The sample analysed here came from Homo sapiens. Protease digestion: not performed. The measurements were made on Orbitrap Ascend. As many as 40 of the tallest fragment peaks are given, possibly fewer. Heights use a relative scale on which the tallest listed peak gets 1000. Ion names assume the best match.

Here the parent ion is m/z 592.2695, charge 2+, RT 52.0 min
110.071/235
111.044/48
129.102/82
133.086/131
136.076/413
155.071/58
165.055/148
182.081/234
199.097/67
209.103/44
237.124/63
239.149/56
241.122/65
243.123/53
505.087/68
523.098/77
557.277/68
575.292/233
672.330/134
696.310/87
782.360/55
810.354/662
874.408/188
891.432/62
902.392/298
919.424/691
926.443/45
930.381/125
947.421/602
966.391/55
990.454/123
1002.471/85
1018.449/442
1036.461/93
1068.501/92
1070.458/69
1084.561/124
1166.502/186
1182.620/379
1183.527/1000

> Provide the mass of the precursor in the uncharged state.
A neutral mass of 1182.524 Da follows from (m/z − 1.00728) × 2.

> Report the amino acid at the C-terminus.
Residue: phenylalanine (F).

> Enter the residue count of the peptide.
It has 9 residues.

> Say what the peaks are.
y(2) = 237.12; y(8) = 1068.50; b(5) = 696.31; b(6) = 810.35; b(7) = 947.42; b(8) = 1018.45; b(7)-NH3 = 930.38; a(6) = 782.36; a(7) = 919.42; a(8) = 990.45; parent = 1183.53; Imm-H = 110.07; Imm-Y = 136.08

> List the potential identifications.
1. DRFYNNHAF 99%